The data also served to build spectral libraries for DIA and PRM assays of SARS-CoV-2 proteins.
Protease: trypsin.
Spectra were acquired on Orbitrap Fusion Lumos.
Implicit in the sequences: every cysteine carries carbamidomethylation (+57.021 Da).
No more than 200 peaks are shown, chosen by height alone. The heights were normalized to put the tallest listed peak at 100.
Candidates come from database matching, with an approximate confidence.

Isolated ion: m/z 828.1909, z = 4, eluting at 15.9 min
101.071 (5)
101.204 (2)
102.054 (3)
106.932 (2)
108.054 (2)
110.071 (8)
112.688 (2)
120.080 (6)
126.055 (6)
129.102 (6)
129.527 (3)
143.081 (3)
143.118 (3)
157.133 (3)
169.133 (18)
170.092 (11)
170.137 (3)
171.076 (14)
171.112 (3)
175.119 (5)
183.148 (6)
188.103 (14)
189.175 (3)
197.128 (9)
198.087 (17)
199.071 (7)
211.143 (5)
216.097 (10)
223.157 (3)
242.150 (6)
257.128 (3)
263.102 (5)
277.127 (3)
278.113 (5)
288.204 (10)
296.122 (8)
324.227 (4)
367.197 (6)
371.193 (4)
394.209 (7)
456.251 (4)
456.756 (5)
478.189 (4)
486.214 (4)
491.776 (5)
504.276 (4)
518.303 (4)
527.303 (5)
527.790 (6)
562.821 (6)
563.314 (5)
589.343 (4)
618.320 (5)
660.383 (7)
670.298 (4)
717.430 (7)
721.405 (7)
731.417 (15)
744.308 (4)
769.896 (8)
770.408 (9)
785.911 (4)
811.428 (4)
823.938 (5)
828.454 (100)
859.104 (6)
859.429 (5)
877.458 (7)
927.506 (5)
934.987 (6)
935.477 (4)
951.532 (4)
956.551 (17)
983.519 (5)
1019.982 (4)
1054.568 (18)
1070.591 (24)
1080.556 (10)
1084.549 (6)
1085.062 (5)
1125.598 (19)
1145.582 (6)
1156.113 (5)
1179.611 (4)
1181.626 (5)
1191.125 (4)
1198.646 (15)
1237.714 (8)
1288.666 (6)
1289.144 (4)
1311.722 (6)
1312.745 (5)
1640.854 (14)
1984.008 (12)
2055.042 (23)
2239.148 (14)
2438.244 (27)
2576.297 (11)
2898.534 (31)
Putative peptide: QSPVPILHGAAALADDLAEELQNKPLNSEIR 99%
PTMs: none; Chemical formula: C144H237N41O48; Theoretical neutral mass: 3308.7365 Da; Precursor error: -0.6 ppm; Cleavages seen: 22 of 30; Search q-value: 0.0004; Observed mass: 3308.734 Da; Order taken from the database: Q1-S2, P3-V4, P5-L7, A18-E19, K24-P25, S28-E29
Assignments:
mz,ion
101.07,a1
102.05,immonium E
110.07,immonium H
143.08,int AA
169.13,int PV-CO
170.14,int PV-CO isotope
175.12,y1
183.15,int PI-CO
188.10,a2
197.13,int PV
198.09,b2-H2O
199.07,b2-NH3
211.14,int PI
216.10,b2
242.15,int LQ
288.20,y2
296.12,b3-NH3
324.23,int PIL
371.19,int ELQ
394.21,b4-H2O
456.25,b9-H2O^2+
456.76,b9-NH3^2+
491.78,b10-H2O^2+
504.28,y4
527.30,b11-H2O^2+
527.79,b11-NH3^2+
562.82,b12-H2O^2+
563.31,b12-NH3^2+
589.34,int PILHGA
618.32,y5
717.43,b7-H2O
721.41,b15^2+
731.42,y6
769.90,b16-H2O^2+
770.41,b16-NH3^2+
811.43,y7-NH3
823.94,precursor-NH3^4+
859.10,y24^3+
877.46,y15^2+
934.99,y16^2+
935.48,b19^2+
956.55,y8
983.52,b10-NH3
1054.57,b11-NH3
1070.59,y9
1084.55,y19^2+
1125.60,b12-NH3
1181.63,y10-NH3
1191.13,y22^2+
1198.65,y10
1237.71,b13-H2O
1311.72,y11
1640.85,y14
1984.01,y17
2055.04,y18
2239.15,y20
2438.24,y23
2898.53,y27